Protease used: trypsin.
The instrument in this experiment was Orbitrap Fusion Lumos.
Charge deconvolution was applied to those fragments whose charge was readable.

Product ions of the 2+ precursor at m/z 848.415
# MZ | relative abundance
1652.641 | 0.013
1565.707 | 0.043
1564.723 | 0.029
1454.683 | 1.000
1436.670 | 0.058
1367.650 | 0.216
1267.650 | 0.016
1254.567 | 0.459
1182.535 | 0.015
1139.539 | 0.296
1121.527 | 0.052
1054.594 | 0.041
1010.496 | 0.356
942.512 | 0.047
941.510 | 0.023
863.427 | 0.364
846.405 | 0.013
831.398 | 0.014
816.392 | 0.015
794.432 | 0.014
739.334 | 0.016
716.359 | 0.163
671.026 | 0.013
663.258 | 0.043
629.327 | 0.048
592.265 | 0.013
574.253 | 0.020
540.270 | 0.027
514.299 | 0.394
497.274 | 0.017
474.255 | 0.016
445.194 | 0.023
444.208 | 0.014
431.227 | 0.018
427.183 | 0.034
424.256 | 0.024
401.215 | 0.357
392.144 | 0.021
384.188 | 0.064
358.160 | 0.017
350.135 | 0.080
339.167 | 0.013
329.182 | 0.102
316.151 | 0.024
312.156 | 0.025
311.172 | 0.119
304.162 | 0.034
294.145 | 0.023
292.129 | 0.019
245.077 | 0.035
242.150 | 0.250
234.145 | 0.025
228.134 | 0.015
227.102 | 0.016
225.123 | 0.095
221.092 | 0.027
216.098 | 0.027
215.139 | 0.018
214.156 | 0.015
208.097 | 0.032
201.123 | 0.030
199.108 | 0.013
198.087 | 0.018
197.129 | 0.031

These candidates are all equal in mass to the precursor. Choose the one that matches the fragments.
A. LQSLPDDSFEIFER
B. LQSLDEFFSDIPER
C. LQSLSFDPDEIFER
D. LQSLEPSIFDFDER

B
b and y ions with a match: 6 for A, 14 for B, 6 for C and 6 for D.

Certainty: 99%
Marked peaks:
m/z 304.162: y2+
m/z 401.215: y3+
m/z 514.299: y4+
m/z 629.327: y5+
m/z 716.359: y6+
m/z 863.427: y7+
m/z 1010.496: y8+
m/z 1139.539: y9+
m/z 1254.567: y10+
m/z 1367.650: y11+
m/z 1454.683: y12+
m/z 242.150: b2+
m/z 329.182: b3+
m/z 1182.535: b10+
m/z 384.188: y3-NH3+
m/z 497.274: y4-NH3+
m/z 846.405: y7-NH3+
m/z 1121.527: y9-H2O+
m/z 1436.670: y12-H2O+
m/z 1564.723: y13-H2O+
m/z 1565.707: y13-NH3+
m/z 225.123: b2-NH3+
m/z 311.172: b3-H2O+
m/z 312.156: b3-NH3+
m/z 424.256: b4-H2O+
m/z 540.270: b5-NH3+
m/z 214.156: a2+
m/z 198.087: int QS-H2O
m/z 199.108: int PE-CO
m/z 201.123: int SL
m/z 216.098: int QS
m/z 227.102: int PE
m/z 245.077: int DE
m/z 316.151: int SLD
m/z 350.135: int FSD
m/z 358.160: int LDE
m/z 392.144: int DEF
m/z 444.208: int QSLD
m/z 445.194: int SLDE